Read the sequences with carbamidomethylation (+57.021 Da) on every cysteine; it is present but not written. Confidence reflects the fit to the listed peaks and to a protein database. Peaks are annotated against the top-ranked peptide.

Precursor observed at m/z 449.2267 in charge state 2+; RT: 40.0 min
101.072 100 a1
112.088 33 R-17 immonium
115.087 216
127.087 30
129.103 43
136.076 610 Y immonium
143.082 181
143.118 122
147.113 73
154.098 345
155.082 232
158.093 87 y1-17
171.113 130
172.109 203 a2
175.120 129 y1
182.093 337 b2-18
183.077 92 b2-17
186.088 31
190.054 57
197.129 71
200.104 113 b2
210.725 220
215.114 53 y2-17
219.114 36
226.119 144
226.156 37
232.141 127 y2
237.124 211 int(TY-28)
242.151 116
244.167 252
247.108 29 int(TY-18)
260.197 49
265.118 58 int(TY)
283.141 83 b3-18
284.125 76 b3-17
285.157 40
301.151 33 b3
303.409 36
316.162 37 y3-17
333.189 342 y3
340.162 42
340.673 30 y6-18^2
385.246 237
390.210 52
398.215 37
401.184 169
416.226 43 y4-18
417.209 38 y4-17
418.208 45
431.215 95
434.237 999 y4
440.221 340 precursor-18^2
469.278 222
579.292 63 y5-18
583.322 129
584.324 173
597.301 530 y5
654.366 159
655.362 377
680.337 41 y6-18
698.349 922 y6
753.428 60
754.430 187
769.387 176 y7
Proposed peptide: QATYTTGR (firm, 99%)
Modifications: none | Calculated monoisotopic mass: 896.4352 Da | Error: +4.1 ppm | Share of listed intensity explained: 57% | Cleavages seen: 7 of 7 | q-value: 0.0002 | From protein: Mitochondrial 2-oxoglutarate/malate carrier protein (Dmel\CG1907, Q9VAJ9) | Taxon: Drosophila melanogaster | Stretches of unproven order: none

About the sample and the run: Sample source (organism): Drosophila melanogaster. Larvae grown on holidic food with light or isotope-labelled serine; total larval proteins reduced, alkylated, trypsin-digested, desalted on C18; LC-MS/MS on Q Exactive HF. Proteolysis: trypsin. The spectra were recorded with HCD fragmentation.